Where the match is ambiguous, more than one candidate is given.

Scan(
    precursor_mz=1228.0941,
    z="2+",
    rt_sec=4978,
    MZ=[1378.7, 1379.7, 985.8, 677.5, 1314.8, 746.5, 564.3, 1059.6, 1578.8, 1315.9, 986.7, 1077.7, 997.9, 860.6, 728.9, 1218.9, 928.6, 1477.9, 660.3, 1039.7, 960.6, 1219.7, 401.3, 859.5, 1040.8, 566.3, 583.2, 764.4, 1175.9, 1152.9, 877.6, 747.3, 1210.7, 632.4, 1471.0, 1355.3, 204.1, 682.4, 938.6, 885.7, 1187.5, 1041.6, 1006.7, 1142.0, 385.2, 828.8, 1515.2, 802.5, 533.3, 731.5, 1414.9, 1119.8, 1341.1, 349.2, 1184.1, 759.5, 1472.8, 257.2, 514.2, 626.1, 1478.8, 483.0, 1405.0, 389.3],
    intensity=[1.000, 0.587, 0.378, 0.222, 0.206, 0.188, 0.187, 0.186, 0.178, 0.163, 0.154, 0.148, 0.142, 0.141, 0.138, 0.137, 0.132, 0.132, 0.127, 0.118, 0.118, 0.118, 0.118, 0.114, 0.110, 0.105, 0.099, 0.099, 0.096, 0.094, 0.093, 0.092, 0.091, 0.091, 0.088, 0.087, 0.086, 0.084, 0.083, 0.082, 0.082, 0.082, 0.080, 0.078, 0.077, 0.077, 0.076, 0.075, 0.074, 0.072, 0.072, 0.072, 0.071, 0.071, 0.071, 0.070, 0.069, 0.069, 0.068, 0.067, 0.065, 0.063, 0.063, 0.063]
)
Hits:
#1 GSQQYISLTVPELTQQM[+15.9949]WDSK (confidence 0.98)
Modifications: oxidation on M17 | Molecular formula: C107H167N27O37S | Explained intensity: 50% | Backbone bonds with an ion: 11 of 20 | Order not shown by the fragments: G1-Q4, P11-L13, M17-W18, D19-K21
Fragment annotation: 349.2: y3, 682.4: y5, 938.6: y7, 1039.7: y8, 1378.7: y11, 1477.9: y12, 1578.8: y13, 401.3: b4, 564.3: b5, 677.5: b6, 764.4: b7, 877.6: b8, 1077.7: b10, 632.4: y10-H2O^2+, 660.3: b6-NH3, 746.5: b7-H2O, 859.5: b8-H2O, 860.6: b8-NH3, 960.6: b9-H2O, 1059.6: b10-H2O, 1379.7: y11 iso1, 1478.8: y12 iso1

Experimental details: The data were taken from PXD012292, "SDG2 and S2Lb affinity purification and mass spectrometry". Sample from Arabidopsis thaliana. Recorded for this sample: material: seedlings; time: 10 days old. The digest was prepared with trypsin. Instrument | Orbitrap Fusion. Expect fragment mass errors of up to 0.5 m/z.